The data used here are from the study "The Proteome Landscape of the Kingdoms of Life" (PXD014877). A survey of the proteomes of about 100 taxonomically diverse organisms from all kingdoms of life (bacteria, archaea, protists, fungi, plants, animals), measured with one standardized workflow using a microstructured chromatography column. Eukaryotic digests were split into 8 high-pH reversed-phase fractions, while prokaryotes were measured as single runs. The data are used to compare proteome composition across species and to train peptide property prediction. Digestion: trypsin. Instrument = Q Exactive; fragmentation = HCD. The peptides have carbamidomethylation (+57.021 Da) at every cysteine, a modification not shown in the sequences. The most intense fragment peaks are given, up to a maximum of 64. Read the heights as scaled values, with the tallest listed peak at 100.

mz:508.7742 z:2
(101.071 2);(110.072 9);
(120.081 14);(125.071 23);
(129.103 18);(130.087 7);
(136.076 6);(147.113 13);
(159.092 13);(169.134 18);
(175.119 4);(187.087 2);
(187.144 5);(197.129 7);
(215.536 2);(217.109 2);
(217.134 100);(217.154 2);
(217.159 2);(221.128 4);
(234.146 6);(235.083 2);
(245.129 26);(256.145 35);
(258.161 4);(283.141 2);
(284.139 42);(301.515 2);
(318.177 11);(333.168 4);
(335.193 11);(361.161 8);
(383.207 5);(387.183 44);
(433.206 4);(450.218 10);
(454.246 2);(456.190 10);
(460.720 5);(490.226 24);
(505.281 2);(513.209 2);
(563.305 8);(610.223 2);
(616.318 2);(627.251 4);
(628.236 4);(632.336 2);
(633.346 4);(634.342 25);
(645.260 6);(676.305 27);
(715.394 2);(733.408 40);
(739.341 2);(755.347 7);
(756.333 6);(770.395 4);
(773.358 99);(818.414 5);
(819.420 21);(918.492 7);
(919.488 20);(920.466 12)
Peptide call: PWVAIDTSK, 0.99
Monoisotopic mass: 1015.5338 Da; Observed mass: 1015.534 Da; Stretches of unproven order: none
Ion assignments: 284.14 (b(2)), 733.41 (y(7)), 256.15 (a(2)), 634.34 (y(6)), 919.49 (y(8)), 129.10 (y(1)-H2O), 159.09 (W immonium), 147.11 (y(1)), 335.19 (y(3)), 450.22 (y(4)), 563.31 (y(5)), 130.09 (y(1)-NH3), 234.15 (y(2)), 383.21 (b(3)), 454.25 (b(4)), 715.39 (y(7)-H2O)